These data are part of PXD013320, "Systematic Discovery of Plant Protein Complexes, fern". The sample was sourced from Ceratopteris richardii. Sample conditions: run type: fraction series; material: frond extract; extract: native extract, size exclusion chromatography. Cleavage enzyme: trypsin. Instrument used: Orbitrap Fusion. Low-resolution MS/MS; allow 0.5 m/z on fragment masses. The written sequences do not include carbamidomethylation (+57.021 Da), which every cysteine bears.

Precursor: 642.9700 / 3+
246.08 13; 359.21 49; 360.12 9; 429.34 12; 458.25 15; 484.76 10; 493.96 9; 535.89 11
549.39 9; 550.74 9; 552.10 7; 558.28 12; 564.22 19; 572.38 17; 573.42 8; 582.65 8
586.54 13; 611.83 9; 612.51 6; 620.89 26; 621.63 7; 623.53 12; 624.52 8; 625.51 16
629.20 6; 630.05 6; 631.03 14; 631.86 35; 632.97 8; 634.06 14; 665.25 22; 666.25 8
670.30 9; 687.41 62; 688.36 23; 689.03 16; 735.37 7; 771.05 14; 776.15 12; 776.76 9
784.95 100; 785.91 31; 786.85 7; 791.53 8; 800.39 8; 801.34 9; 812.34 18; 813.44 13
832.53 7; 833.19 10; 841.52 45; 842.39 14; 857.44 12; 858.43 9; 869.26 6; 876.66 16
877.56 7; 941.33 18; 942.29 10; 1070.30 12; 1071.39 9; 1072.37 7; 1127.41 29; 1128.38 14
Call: ASM[Oxidation]DMIFEEGLDNVIAR [tentative]; or ASMDM[Oxidation]IFEEGLDNVIAR [tentative]
Protein's organism: Ceratopteris richardii | Neutral mass: 1925.888 Da
Fragment ions (first sequence):
- y2, 246.08
- y3, 359.21
- y3 isotope, 360.12
- y8++, 429.34
- y4, 458.25
- y9++, 493.96
- b9++, 535.89
- y10-H2O++, 549.39
- b5, 552.10
- y10++, 558.28
- b10++, 564.22
- y5, 572.38
- y5 isotope, 573.42
- b11-H2O++, 611.83
- b11++, 620.89
- y11++, 631.86
- b6, 665.25
- b6 isotope, 666.25
- y6-NH3, 670.30
- y6, 687.41
- b13++, 735.37
- b14++, 784.95
- y7, 800.39
- b7, 812.34
- b15-H2O++, 832.53
- b15++, 841.52
- y8, 857.44
- b8, 941.33
- b8 isotope, 942.29
- b9, 1070.30
- b9 isotope, 1071.39
- b10, 1127.41
- b10 isotope, 1128.38